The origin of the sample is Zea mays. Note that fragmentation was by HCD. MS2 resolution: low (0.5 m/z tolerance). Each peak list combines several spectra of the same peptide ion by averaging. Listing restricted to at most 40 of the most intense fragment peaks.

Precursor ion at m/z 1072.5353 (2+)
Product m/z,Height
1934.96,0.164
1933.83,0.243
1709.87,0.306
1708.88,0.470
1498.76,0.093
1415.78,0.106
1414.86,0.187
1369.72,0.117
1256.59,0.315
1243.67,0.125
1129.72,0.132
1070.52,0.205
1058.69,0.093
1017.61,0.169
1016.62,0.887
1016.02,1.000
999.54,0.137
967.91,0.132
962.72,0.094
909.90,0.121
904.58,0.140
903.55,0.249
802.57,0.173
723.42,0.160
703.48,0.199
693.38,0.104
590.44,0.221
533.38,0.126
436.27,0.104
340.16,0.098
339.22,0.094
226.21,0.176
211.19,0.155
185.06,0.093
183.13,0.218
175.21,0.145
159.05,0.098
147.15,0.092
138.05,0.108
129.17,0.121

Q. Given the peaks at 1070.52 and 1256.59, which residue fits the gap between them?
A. A gap of 186.07 fits tryptophan (W), residue mass 186.08.

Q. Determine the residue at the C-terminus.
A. Arginine, R.

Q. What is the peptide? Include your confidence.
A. IPPQPIEIWAFEGSPFC(cam)R - 0.99

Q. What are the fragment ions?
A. 159.05: immonium W | 175.21: y1 | 183.13: a2 | 211.19: b2 | 436.27: b4 | 533.38: b5 | 723.42: y6 | 967.91: y16(2+) | 999.54: y8 | 1016.02: y17(2+) | 1070.52: y9 | 1256.59: y10 | 1369.72: y11 | 1498.76: y12 | 1708.88: y14 | 1709.87: y14 13C

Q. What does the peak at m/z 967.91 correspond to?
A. For m/z 967.91, the assignment is y16(2+): the last 16 residues (PQPIEIWAFEGSPFCR), charge 2+.